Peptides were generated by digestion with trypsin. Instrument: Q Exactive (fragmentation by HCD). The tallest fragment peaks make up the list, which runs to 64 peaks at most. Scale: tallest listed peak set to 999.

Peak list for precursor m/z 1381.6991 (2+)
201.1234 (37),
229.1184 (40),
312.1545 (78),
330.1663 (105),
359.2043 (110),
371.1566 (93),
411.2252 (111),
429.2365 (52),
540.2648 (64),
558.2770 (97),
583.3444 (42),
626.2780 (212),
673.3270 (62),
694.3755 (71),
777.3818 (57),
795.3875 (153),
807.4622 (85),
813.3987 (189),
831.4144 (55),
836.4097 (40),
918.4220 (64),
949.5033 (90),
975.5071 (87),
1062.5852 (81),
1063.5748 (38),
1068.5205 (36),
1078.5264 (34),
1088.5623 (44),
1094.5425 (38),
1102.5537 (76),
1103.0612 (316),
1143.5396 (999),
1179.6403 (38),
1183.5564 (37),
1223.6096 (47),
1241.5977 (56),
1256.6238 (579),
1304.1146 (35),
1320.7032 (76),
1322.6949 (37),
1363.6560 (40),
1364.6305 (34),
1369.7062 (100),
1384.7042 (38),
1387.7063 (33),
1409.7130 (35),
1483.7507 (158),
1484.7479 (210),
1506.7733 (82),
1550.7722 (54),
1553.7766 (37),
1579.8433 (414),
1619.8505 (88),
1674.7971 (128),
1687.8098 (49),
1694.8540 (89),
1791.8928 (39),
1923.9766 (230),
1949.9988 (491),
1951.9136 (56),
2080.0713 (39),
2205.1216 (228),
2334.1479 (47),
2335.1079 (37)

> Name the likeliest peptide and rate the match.
DLTVEPSAPSADPLILPQSGTGQEPSR
Confidence: near certain

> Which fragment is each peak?
y3 at 359.2043, y6 at 673.3270, y9 at 918.4220, y11 at 1143.5396, y12 at 1256.6238, y13 at 1369.7062, y15 at 1579.8433, y19 at 1949.9988, y19^2 at 975.5071, y22 at 2205.1216, y22^2 at 1103.0612, y23 at 2334.1479, b2 at 229.1184, b3 at 330.1663, b4 at 429.2365, b5 at 558.2770, b8 at 813.3987, b11 at 1068.5205, b12 at 1183.5564, b15 at 1506.7733, b16 at 1619.8505, y22-NH3^2 at 1094.5425, b3-H2O at 312.1545, b4-H2O at 411.2252, b5-H2O at 540.2648, b8-H2O at 795.3875, a2 at 201.1234, int(PSAD) at 371.1566

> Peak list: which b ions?
b2, b3, b4, b5, b8, b11, b12, b15 and b16.

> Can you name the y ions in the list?
y3, y6, y9, y11, y12, y13, y15, y19, y22 and y23.

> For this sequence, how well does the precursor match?
Theoretical m/z 1381.6958; mass error +2.4 ppm.

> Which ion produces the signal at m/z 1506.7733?
What appears at m/z 1506.7733 is b15, namely the first 15 residues (DLTVEPSAPSADPLI), charge 1+.